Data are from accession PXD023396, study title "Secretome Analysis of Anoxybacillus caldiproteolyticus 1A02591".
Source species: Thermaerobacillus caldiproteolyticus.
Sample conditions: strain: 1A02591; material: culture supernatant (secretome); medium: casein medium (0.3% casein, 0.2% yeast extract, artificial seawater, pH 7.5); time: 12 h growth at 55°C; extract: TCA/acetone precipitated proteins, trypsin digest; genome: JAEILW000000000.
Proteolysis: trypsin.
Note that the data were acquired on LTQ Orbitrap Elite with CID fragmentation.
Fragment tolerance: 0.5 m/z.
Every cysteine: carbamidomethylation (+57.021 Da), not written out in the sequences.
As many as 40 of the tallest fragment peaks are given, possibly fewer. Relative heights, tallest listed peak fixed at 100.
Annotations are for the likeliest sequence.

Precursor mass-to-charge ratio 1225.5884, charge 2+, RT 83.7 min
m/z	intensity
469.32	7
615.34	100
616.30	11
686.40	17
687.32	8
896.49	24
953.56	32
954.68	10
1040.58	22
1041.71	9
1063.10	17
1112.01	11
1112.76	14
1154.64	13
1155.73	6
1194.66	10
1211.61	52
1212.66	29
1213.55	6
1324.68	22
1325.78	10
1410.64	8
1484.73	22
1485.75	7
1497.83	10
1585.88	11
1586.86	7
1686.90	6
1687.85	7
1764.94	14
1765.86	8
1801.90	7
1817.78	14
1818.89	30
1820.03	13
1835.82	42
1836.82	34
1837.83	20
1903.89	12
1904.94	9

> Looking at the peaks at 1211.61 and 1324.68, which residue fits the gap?
With a residue mass of 113.08, leucine or isoleucine (L/I) matches the gap of 113.07.

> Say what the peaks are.
y5 (615.34), y6 (686.40), y8 (896.49), y9 (953.56), y10 (1040.58), y11 (1154.64), y12 (1211.61), y13 (1324.68), y14 (1484.73), y15 (1585.88), y16 (1686.90), y18 (1903.89), y21++ (1112.01), b13 (1410.64), b14 (1497.83), b17 (1764.94), b18 (1835.82), y12-NH3 (1194.66), b18-H2O (1817.78), b18-NH3 (1818.89), y5 M+1 (616.30), y6 M+1 (687.32), y9 M+1 (954.68), y10 M+1 (1041.71), y11 M+1 (1155.73), y12 M+1 (1212.66), y13 M+1 (1325.78), y14 M+1 (1485.75), y15 M+1 (1586.86), y16 M+1 (1687.85), b17 M+1 (1765.86), b18-NH3 M+1 (1820.03), b18 M+1 (1836.82), y18 M+1 (1904.94)

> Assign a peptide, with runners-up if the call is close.
NIVGYGCTTCIGNSGPLAPELEK [0.99]

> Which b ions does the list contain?
b13, b14, b17 and b18.

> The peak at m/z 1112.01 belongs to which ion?
For m/z 1112.01, the assignment is y21++: the last 21 residues (VGYGCTTCIGNSGPLAPELEK), charge 2+.

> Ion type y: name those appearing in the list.
y5, y6, y8, y9, y10, y11, y12, y13, y14, y15, y16, y18 and y21.